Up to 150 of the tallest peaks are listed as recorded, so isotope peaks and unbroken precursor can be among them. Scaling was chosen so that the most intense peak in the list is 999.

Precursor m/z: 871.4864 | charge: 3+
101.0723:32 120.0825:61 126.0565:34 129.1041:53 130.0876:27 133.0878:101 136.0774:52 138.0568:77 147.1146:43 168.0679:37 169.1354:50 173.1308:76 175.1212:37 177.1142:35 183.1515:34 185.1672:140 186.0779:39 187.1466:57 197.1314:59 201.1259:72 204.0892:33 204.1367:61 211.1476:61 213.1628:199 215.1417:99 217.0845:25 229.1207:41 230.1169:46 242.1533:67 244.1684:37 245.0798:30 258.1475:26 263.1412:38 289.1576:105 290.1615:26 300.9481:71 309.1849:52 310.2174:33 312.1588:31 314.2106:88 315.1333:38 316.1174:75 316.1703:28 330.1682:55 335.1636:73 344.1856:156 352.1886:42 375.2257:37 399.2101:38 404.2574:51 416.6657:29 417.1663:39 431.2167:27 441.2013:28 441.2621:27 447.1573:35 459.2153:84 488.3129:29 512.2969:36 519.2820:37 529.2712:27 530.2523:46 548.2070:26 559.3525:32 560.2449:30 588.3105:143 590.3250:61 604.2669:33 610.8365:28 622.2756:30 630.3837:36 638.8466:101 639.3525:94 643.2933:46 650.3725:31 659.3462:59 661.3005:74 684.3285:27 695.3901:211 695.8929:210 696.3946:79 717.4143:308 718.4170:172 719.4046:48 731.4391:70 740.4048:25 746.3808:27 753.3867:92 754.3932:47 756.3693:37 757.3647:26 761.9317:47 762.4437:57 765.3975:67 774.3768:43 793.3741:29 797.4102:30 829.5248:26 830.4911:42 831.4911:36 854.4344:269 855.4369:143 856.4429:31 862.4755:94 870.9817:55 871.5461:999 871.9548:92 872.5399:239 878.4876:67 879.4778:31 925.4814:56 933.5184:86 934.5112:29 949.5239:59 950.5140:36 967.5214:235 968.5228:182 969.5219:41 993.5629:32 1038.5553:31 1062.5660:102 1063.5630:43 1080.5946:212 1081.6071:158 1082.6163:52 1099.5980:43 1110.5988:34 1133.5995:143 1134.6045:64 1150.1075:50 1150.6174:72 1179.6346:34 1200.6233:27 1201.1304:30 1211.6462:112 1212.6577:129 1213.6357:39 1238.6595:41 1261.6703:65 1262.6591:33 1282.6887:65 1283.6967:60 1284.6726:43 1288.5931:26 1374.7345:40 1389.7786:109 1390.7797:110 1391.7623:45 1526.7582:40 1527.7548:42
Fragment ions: 147.1146 = y1 +K, 375.2257 = y3 +VE, 488.3129 = y4 +L, 559.3525 = y5 +A, 630.3837 = y6 +A, 731.4391 = y7 +T, 862.4755 = y8 +M, 933.5184 = y9 +A, 1062.5660 = y10 +E, 1133.5995 = y11 +A, 1261.6703 = y12 +Q, 1374.7345 = y13 +I, 1150.1075 = y21++, 1200.6233 = y22++ +T, 213.1628 = b2 +VL, 314.2106 = b3 +T, 1110.5988 = b10, 1238.6595 = b11 +Q, 740.4048 = b13++ +IQ, 129.1041 = y1-H2O, 130.0876 = y1-NH3, 258.1475 = y2-H2O, 610.8365 = b11-H2O++, 185.1672 = a2, 1082.6163 = a10, 101.0723 = Imm-Q, 1063.5630 = y10 M+1, 1134.6045 = y11 M+1, 1150.6174 = y21++ M+1, 1201.1304 = y22++ M+1
Plausible peptides: {"VLTPEEKAELQIQAEAMTAALVEK": "highly likely"}
Elemental formula: C114H194N28O39S
Backbone bonds with an ion: 15 of 23
Protein match: Aldehyde-alcohol dehydrogenase (adhE, A0AB35G039)
Location: 13-36
Species: Leuconostoc gelidum
Order not fixed by the main ion series: V1-L2, P4-L10, V22-E23

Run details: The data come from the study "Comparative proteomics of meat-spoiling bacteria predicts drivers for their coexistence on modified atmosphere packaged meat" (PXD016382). Sample conditions: material: bacterial cells; medium: meat simulation medium; time: exponential growth phase. Proteins were subjected to digestion with trypsin. MS/MS on Q Exactive HF-X, fragmentation by HCD.